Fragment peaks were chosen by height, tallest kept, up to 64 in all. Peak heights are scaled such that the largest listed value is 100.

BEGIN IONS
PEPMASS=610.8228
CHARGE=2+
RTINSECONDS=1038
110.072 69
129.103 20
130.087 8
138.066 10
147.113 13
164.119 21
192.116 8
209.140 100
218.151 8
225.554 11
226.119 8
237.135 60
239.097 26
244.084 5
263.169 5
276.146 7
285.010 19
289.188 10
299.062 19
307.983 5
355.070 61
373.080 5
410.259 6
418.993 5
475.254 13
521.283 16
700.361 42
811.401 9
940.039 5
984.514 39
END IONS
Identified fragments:
mz,ion
110.072,Imm-H
129.103,y1-H2O
130.087,y1-NH3
147.113,y1
209.140,a2
218.151,y2
226.119,int(QP)
237.135,b2
276.146,b3-H2O
289.188,y3
475.254,y5
521.283,b5
700.361,y7
811.401,y8-NH3
984.514,y10
Potential peptides:
* HVGVQPQGEAAK: very high, 99%
Modifications: none
Calculated mass: 1219.6309 Da
Share of listed intensity explained: 67%
Source protein: YcnI family protein (OGH68_18250, A0ABY6I8G4)
Location: 27-38
Species: Streptomyces peucetius
Precursor neutral mass: 1219.631 Da
Peptide ends: one end was not made by the enzyme

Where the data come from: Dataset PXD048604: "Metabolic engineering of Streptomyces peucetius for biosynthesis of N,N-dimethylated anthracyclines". Derived from Streptomyces peucetius subsp. caesius. The proteins were cleaved with trypsin. MS instrument: Q Exactive HF | fragmentation: HCD.